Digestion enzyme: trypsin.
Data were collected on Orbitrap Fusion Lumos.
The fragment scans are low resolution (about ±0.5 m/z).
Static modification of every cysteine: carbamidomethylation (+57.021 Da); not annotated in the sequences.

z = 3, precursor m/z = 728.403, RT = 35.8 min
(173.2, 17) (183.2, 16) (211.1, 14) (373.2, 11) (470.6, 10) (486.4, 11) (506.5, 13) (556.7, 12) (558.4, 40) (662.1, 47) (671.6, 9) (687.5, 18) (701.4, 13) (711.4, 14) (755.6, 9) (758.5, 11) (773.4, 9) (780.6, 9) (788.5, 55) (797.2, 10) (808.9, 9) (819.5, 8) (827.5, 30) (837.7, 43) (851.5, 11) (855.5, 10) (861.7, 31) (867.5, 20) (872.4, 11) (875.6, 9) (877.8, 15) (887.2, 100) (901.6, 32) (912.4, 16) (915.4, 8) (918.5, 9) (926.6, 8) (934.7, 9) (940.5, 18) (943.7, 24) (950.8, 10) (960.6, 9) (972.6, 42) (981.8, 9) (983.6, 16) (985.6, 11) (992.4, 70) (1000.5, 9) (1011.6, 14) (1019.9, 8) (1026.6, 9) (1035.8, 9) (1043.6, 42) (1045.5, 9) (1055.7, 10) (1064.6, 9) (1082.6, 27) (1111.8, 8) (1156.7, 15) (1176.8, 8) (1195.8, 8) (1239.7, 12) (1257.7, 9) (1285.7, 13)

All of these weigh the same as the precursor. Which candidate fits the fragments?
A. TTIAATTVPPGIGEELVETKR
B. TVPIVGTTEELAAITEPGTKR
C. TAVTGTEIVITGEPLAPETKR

Choice B (TVPIVGTTEELAAITEPGTKR).

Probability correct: 0.99
Fragment ions: y17²⁺ (887.2) | y19²⁺ (992.4) | y7 (788.5) | y19³⁺ (662.1) | y16²⁺ (837.7) | y9 (972.6) | y10 (1043.6) | y5 (558.4) | y8 (901.6) | b17²⁺ (861.7) | y18²⁺ (943.7) | y6 (687.5) | a2 (173.2) | b2-H2O (183.2) | y11 (1156.7) | y12 (1285.7) | y14²⁺ (758.5) | y10-NH3 (1026.6) | y15²⁺ (808.9)